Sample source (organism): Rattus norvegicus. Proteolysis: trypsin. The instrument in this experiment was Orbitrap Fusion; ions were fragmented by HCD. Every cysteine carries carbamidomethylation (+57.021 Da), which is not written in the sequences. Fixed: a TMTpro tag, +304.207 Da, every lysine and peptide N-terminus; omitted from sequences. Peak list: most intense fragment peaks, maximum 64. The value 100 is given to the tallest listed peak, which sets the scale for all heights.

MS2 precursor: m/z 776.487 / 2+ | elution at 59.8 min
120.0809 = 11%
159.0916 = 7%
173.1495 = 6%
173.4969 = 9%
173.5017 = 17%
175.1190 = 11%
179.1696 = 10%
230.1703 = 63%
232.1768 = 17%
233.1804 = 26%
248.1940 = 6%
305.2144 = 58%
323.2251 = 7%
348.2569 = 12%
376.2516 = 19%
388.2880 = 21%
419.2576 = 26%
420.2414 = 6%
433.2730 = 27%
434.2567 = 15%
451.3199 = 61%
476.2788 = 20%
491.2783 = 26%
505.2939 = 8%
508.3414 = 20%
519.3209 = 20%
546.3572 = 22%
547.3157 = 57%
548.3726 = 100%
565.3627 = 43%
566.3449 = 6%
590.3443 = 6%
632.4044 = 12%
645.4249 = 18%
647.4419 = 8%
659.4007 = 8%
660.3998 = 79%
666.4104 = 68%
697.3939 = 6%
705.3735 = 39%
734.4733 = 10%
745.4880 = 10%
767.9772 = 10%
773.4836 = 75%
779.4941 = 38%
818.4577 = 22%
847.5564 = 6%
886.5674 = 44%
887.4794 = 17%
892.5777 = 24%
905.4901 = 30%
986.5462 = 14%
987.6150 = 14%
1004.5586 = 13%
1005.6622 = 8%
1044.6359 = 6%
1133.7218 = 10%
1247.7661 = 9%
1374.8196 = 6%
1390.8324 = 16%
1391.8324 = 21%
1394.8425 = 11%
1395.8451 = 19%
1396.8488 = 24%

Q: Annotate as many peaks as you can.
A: y1 +K at 451.3199; y2 +G at 508.3414; y3 +G at 565.3627; y4 +T at 666.4104; y5 +I at 779.4941; y6 +L at 892.5777; y7 +L at 1005.6622; y9 +GA at 1133.7218; b1 +N at 419.2576; b2 +G at 476.2788; b3 +A at 547.3157; b4 +L at 660.3998; b5 +L at 773.4836; b6 +I at 886.5674; b7 +T at 987.6150; b8 +G at 1044.6359; a3 at 519.3209; a4 at 632.4044; a5 at 745.4880; parent-NH3^2+ at 767.9772; cleaved tag at 305.2144

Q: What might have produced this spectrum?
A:
1. NGALLITGGK	secure, 99%

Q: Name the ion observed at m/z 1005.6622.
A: m/z 1005.6622 is labelled y7, which refers to the last 7 residues (LLITGGK), charge 1+.

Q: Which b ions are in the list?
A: b1, b2, b3, b4, b5, b6, b7 and b8.

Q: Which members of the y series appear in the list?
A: y1, y2, y3, y4, y5, y6, y7 and y9.

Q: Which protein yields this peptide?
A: Peroxisomal ATPase PEX1 (Pex1, D3ZZB2), residues 592 to 601.